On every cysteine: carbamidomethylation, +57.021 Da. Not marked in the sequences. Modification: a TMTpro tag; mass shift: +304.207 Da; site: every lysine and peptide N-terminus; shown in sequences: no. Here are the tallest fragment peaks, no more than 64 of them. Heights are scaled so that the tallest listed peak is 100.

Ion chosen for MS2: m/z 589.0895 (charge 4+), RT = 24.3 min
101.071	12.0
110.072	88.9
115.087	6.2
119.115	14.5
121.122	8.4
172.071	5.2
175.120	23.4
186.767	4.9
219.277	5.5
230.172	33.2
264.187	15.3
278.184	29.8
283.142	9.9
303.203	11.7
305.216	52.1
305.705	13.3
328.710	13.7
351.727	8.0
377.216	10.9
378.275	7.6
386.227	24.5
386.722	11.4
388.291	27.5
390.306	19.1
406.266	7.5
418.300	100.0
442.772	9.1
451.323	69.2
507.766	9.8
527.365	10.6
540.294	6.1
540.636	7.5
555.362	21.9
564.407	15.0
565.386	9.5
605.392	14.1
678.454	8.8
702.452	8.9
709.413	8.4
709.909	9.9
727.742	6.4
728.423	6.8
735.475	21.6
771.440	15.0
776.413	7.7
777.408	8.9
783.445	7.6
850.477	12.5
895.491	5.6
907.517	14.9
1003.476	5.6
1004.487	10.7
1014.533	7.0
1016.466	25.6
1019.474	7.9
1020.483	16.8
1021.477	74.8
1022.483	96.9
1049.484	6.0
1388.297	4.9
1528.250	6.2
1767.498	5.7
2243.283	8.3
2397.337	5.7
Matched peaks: 451.323 y1 | 564.407 y2 | 678.454 y3 | 735.475 y4 | 907.517 y6 | 418.300 b1 | 555.362 b2 | 278.184 b2²⁺ | 328.710 b3²⁺ | 771.440 b4 | 386.227 b4²⁺ | 1014.533 b6 | 507.766 b6²⁺ | 540.294 b9³⁺ | 895.491 b11²⁺ | 783.445 y9-NH3²⁺ | 377.216 b4-H2O²⁺ | 390.306 a1 | 527.365 a2 | 172.071 internal GN | 101.071 Q immonium | 110.072 H immonium | 305.216 tag ion
Match: LHTDQDKGDGNLK
Posterior probability: 99%
Precursor mass error: +3.0 ppm
Intensity explained: 49%
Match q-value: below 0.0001
Protein's organism: Mus musculus
Precursor neutral mass: 2352.329 Da
Stretches of unproven order: Q5-D6, G8-D9

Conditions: Organism(s): Mus musculus. Conditions of this sample: material: medial prefrontal cortex. The protease used was trypsin. Data were collected on Orbitrap Fusion Lumos.